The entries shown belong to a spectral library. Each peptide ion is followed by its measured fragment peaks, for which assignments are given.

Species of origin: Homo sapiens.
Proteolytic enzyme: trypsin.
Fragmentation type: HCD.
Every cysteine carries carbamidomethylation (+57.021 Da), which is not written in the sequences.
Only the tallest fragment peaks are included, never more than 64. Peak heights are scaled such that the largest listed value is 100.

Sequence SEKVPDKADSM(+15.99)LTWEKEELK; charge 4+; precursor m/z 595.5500
[101.072, 2] [102.056, 4][imm(E)]
[110.072, 10] [120.081, 7]
[126.055, 3] [129.102, 100][y1-18]
[130.065, 4] [130.086, 11][y1-17]
[136.076, 7] [147.113, 15][y1]
[154.050, 4] [159.092, 7][imm(W)]
[171.077, 4] [175.120, 6]
[183.113, 2] [183.149, 3]
[185.092, 4] [189.087, 12][a2]
[197.128, 2] [199.108, 3]
[200.140, 6] [201.124, 4]
[210.025, 3] [213.087, 11]
[215.139, 2] [216.134, 3][y5(3+)]
[217.082, 6][b2] [218.150, 11]
[219.151, 2] [226.119, 3]
[240.134, 6] [258.144, 2]
[260.197, 8][y2] [284.125, 3]
[288.203, 3] [314.135, 2]
[341.182, 4][internal PDK] [345.178, 3][b3]
[355.070, 2] [356.071, 2]
[357.069, 2] [371.230, 2][y3-18]
[412.221, 3][internal PDKA] [421.235, 3]
[421.738, 3] [426.236, 4][b4-18]
[430.231, 15] [444.246, 13][b4]
[453.736, 3] [500.280, 2][y4-18]
[518.283, 4][y4] [527.247, 3][internal PDKAD]
[529.264, 3][b10(2+)] [543.280, 3]
[574.276, 3] [610.337, 2]
[642.310, 7] [646.392, 5]
[697.311, 2] [775.425, 5][y6]
[847.431, 4] [961.503, 6][y7]
[1062.550, 3][y8] [1150.477, 3]
Chance of being right: 99%

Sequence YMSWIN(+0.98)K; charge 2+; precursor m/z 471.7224
[119.049, 5] [129.102, 7][y1-18]
[130.065, 1] [130.086, 5][y1-17]
[132.081, 1] [136.076, 70][imm(Y)]
[147.044, 3] [147.113, 10][y1]
[159.091, 7][imm(W)] [164.071, 3]
[174.091, 7] [187.086, 3]
[209.092, 1] [219.113, 100]
[226.119, 4] [244.129, 3][y2-18]
[245.111, 2][y2-17] [246.123, 9][internal SW-28]
[247.106, 3] [256.107, 1][internal SW-18]
[261.155, 6] [262.139, 28][y2]
[267.116, 61][a2] [269.114, 1]
[270.144, 1] [272.175, 3]
[274.118, 33][internal SW] [278.084, 1]
[295.111, 7][b2] [339.202, 1]
[357.214, 2][y3-18] [374.239, 3]
[375.223, 21][y3] [382.144, 2][b3]
[387.148, 7][internal MSW-18] [387.202, 4][internal SWI]
[398.169, 1] [405.158, 6][internal MSW]
[415.195, 2][internal WIN(+0.98)] [425.210, 1]
[490.248, 2] [502.229, 5][internal SWIN(+0.98)]
[518.242, 1][internal MSWI] [560.319, 1]
[561.303, 10][y4] [630.326, 3][y5-18]
[633.268, 2] [647.349, 10]
[648.335, 85][y5] [682.418, 1]
[761.365, 5][y6-18] [778.391, 3]
[779.375, 35][y6]
Chance of being right: 99%

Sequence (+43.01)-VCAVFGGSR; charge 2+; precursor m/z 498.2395
[101.072, 8] [110.072, 8]
[112.088, 3][imm(R-17)] [113.071, 2]
[115.087, 53][a1] [116.017, 6]
[117.102, 10] [120.081, 15][imm(F)]
[129.066, 6] [129.102, 12]
[130.087, 2] [133.043, 54][imm(C(cam))]
[136.076, 10] [141.066, 2]
[143.082, 23][b1] [143.117, 6][internal AV-28]
[147.113, 4] [155.082, 3]
[157.133, 9] [158.092, 7][y1-17]
[160.108, 5] [169.097, 7]
[171.113, 3][internal AV] [173.129, 6]
[175.119, 23][y1] [185.129, 4]
[185.165, 2] [200.103, 4]
[204.080, 14][internal CA-28] [211.143, 3]
[212.103, 30] [219.151, 3]
[232.075, 19][internal CA] [232.112, 4]
[240.134, 8] [243.080, 4]
[245.126, 4][y2-17] [255.145, 5]
[260.106, 10] [266.113, 8]
[275.118, 3][a2] [283.140, 37]
[286.087, 3] [302.147, 6][y3-17]
[303.112, 36][b2] [319.172, 7][y3]
[331.143, 25][internal CAV] [357.123, 6]
[359.167, 10][y4-17] [374.149, 28][b3]
[376.194, 37][y4] [418.198, 2][y8-18(2+)]
[506.234, 11][y5-17] [523.262, 100][y5]
[575.317, 2] [605.301, 2][y6-17]
[622.331, 55][y6] [647.850, 5]
[676.339, 3][y7-17] [683.367, 3]
[693.367, 71][y7] [836.377, 2][y8-17]
[853.397, 54][y8] [890.472, 4]
Chance of being right: 99%

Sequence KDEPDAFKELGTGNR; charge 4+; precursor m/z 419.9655
[110.073, 9] [120.082, 67][imm(F)]
[129.104, 100] [130.087, 10]
[136.077, 8] [147.114, 12]
[149.025, 28] [175.121, 26][y1]
[186.605, 16] [191.120, 9]
[195.115, 11] [212.615, 14]
[213.088, 18][internal PD] [215.141, 10]
[217.084, 21][internal DE-28] [224.121, 7][y4(2+)]
[226.120, 10][b2-18] [227.104, 9][b2-17]
[240.136, 9] [243.627, 21][y5-18(2+)]
[245.078, 9][internal DE] [272.138, 10][y2-17]
[276.173, 16][internal FK] [284.128, 11][b5-18(2+)]
[289.164, 22][y2] [300.169, 8][y6-18(2+)]
[335.185, 10] [346.186, 78][y3]
[355.164, 19][b3-18] [356.146, 20][b3-17]
[358.865, 12] [373.174, 46][b3]
[405.217, 9][internal FKE] [406.952, 9]
[411.204, 14] [411.456, 12]
[425.192, 13] [428.739, 32][y8-18(2+)]
[429.559, 24] [437.745, 7][y8(2+)]
[447.236, 24][y4] [470.229, 7][b4]
[476.252, 8][internal AFKE] [486.247, 64][y5-18]
[502.274, 16][y9-18(2+)] [504.256, 19][y5]
[521.752, 12][b9-18(2+)] [522.240, 11][b9-17(2+)]
[530.756, 12][b9(2+)] [537.796, 18][y10-18(2+)]
[568.231, 11][b5-17] [585.257, 39][b5]
[595.307, 15][y11-18(2+)] [599.331, 48][y6-18]
[617.343, 12][y6] [635.327, 7]
[643.834, 18][y12-18(2+)] [656.296, 12][b6]
[710.366, 8] [728.374, 54][y7-18]
[746.387, 19][y7] [803.367, 18][b7]
[820.390, 10] [856.471, 10][y8-18]
Chance of being right: 99%

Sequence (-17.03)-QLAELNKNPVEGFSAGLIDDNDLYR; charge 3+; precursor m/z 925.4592
[115.315, 3] [120.081, 40][imm(F)]
[120.087, 3] [140.410, 4]
[169.134, 8] [170.375, 4]
[175.118, 6][y1] [177.102, 6][internal GF-28]
[197.130, 5][a2] [201.087, 10][internal AE]
[205.097, 6][internal GF] [274.120, 6]
[296.161, 13][b3] [326.169, 7][internal PVE]
[338.182, 10][y2] [405.129, 10]
[425.206, 42][b4] [451.266, 24][y3]
[496.265, 13][b9(2+)] [531.802, 9]
[545.798, 34][b10(2+)] [593.741, 7]
[609.805, 7] [610.319, 23][b11(2+)]
[680.341, 25][y5] [756.375, 9]
[780.424, 12][b7] [795.368, 26][y6]
[817.744, 7] [842.066, 8]
[851.214, 7] [868.557, 7]
[877.454, 9][b8-17] [894.476, 73][b8]
[910.389, 96][y7] [950.423, 9]
[1023.480, 100][y8] [1090.591, 26][b10]
[1136.553, 13][y9] [1193.588, 85][y10]
[1219.622, 13][b11] [1264.607, 25][y11]
[1276.647, 23][b12] [1351.642, 13][y12]
[1352.647, 20][y12+i] [1361.738, 9]
Chance of being right: 99%

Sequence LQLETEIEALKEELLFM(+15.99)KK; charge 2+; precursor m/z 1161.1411
[110.071, 7] [120.081, 9][imm(F)]
[129.102, 22][y1-18] [131.118, 23]
[147.113, 6][y1] [197.129, 6]
[212.140, 7] [214.155, 8][a2]
[215.139, 6][internal LE-28] [225.124, 18][b2-17]
[231.098, 7][internal ET] [242.150, 100][b2]
[243.134, 16][internal LE] [275.208, 15][y2]
[276.138, 8][internal M(+15.99)K] [326.171, 11][internal LET-18]
[344.182, 13][internal LET] [355.234, 23][b3]
[358.245, 10][y3-64] [371.193, 11][internal QLE]
[422.243, 14][y3] [437.204, 5]
[439.255, 5] [454.230, 5]
[455.214, 13] [473.225, 12][internal LETE]
[484.277, 12][b4] [505.314, 11][y4-64]
[566.245, 5] [567.315, 5][b5-18]
[569.312, 13][y4] [585.325, 7][b5]
[586.307, 5] [601.282, 6]
[613.355, 6] [618.398, 6][y5-64]
[682.397, 7][y5] [696.359, 8][b6-18]
[714.368, 12][b6] [760.426, 6]
[786.390, 5] [795.481, 6][y6]
[860.527, 5][y7-64] [924.527, 5][y7]
[926.525, 6] [989.568, 10][y8-64]
[1009.068, 6] [1027.526, 6][b9]
[1041.070, 5] [1053.566, 8][y8]
[1117.665, 14][y9-64] [1129.141, 11][precursor-64(2+)]
[1156.616, 5] [1181.662, 10][y9]
[1230.745, 11][y10-64] [1294.750, 6][y10]
[1301.784, 12][y11-64] [1365.783, 10][y11]
[1430.829, 16][y12-64] [1494.827, 11][y12]
[1543.911, 8][y13-64] [1607.915, 7][y13]
[1673.956, 5] [1774.001, 6][y15-64]
Chance of being right: 99%